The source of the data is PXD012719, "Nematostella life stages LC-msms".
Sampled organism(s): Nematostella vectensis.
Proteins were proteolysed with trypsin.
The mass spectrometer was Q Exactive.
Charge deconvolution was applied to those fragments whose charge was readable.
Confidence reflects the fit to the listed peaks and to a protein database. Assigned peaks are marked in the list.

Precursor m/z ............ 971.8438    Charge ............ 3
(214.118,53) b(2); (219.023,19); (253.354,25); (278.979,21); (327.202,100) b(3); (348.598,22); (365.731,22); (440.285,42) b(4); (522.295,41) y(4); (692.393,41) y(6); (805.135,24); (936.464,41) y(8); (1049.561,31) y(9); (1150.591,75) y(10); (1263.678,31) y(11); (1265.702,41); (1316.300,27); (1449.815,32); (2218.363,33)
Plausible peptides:
- NVLIYDLGGGTFDVSVLTIEDGIFEVK	0.90
Modifications: none | Chemical formula: C134H209N29O43 | Precursor mass error: +1.3 ppm | Matched intensity: 63% | Bonds covered: 9 of 26 | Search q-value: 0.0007 | Protein: Uncharacterized protein (NEMVEDRAFT_v1g189485, A7SG65) | Location: 194-220 | Taxon: Nematostella vectensis